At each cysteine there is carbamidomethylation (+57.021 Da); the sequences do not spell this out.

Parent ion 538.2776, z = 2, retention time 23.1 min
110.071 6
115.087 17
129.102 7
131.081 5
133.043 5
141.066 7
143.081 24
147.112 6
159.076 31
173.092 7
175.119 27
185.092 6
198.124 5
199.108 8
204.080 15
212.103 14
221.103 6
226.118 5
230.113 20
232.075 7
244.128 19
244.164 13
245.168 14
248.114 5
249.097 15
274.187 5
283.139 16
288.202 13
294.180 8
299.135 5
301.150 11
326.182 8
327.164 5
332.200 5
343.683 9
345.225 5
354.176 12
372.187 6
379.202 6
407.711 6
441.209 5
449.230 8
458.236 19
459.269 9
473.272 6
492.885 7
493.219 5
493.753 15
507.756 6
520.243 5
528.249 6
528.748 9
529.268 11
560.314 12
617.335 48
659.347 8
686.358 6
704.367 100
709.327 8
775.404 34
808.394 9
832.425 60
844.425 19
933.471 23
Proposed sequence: AATGASGTNAVR (0.99)
Formula: C42H74N16O17
Precursor mass error: -1.1 ppm
Bond coverage: 10 of 11
Protein: Probable D-lactate dehydrogenase, mitochondrial (LDHD, Q86WU2)
Location: 168-179
Organism: Homo sapiens
Precursor neutral mass: 1074.541 Da
Annotation:
110.071 6 ?
115.087 17 a2
129.102 7 ?
131.081 5 int TG-CO
133.043 5 ?
141.066 7 int TG-H2O
143.081 24 b2
147.112 6 ?
159.076 31 int TG
173.092 7 int AT
175.119 27 y1
185.092 6 ?
198.124 5 ?
199.108 8 ?
204.080 15 ?
212.103 14 int ATG-H2O
221.103 6 ?
226.118 5 b3-H2O
230.113 20 int ATG
232.075 7 ?
244.128 19 b3
244.164 13 ?
245.168 14 ?
248.114 5 ?
249.097 15 ?
274.187 5 y2
283.139 16 b4-H2O
288.202 13 ?
294.180 8 ?
299.135 5 ?
301.150 11 b4
326.182 8 ?
327.164 5 ?
332.200 5 ?
343.683 9 y7-H2O++
345.225 5 y3
354.176 12 b5-H2O
372.187 6 b5
379.202 6 y8-H2O++
407.711 6 y9-H2O++
441.209 5 b6-H2O
449.230 8 ?
458.236 19 y10-H2O++
459.269 9 y4
473.272 6 ?
492.885 7 ?
493.219 5 ?
493.753 15 y11-H2O++
507.756 6 ?
520.243 5 ?
528.249 6 ?
528.748 9 ?
529.268 11 prec-H2O++
560.314 12 y5
617.335 48 y6
659.347 8 ?
686.358 6 y7-H2O
704.367 100 y7
709.327 8 ?
775.404 34 y8
808.394 9 ?
832.425 60 y9
844.425 19 ?
933.471 23 y10

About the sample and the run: The biological source of the sample is Homo sapiens. Conditions of this sample: material: colorectal tissue, microdissected cells (FFPE); clinical group: normal mucosa. The fragments were produced by HCD.